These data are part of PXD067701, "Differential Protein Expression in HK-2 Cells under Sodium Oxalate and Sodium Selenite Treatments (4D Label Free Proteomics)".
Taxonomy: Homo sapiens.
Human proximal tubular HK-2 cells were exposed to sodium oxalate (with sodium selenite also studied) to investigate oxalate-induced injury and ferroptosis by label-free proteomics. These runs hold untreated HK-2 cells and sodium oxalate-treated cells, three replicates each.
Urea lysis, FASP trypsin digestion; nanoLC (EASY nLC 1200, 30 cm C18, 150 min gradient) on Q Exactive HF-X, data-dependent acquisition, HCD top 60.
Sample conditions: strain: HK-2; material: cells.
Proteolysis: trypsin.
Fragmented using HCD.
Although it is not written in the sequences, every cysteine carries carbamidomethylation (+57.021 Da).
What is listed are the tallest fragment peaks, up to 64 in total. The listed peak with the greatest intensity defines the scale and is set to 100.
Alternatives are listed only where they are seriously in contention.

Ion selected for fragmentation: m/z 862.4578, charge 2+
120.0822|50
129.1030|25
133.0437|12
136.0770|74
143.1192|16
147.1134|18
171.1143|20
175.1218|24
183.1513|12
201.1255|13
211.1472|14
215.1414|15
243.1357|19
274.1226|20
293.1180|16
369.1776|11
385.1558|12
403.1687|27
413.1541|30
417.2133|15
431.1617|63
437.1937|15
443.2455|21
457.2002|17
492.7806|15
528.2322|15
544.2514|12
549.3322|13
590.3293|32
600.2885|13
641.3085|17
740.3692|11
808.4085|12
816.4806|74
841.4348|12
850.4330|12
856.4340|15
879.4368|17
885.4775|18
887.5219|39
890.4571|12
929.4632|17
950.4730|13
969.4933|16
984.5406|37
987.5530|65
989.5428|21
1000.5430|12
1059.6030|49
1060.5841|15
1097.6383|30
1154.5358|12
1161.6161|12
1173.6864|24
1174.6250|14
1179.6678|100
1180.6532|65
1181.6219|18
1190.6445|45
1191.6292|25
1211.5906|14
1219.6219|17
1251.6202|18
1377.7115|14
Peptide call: AVESFMATAPFVQIGR, good, 90%
Modifications: none
Formula: C78H122N20O22S
Theoretical neutral mass: 1722.8763 Da
Precursor error: +14.3 ppm
Backbone bonds with an ion: 7 of 15
Source protein: Transmembrane protein 43 (TMEM43, Q9BTV4)
Position in protein: 174-189
Annotation: y1 175.12; y7 816.48; y8 887.52; y10 1059.60; y11 1190.64; b2 171.11; b12 1251.62; b4-H2O 369.18; a2 143.12; imm. F 120.08